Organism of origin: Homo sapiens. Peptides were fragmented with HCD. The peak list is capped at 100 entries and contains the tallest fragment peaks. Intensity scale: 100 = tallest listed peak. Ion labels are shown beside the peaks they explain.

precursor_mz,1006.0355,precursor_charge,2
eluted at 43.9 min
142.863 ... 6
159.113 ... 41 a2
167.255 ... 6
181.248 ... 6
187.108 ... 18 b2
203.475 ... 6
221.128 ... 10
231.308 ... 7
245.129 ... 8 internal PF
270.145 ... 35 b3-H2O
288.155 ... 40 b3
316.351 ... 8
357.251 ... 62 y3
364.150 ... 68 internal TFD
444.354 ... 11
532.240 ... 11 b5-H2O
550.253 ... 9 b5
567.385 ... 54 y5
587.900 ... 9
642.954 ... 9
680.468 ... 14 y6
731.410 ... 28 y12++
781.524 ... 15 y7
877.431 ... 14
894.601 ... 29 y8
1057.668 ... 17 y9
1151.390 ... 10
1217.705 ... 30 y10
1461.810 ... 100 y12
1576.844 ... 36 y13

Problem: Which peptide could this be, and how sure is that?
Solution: SVTFDPFC(+57.02)YLTLPLPLK
Assignment confidence: 99%
Other contenders: none found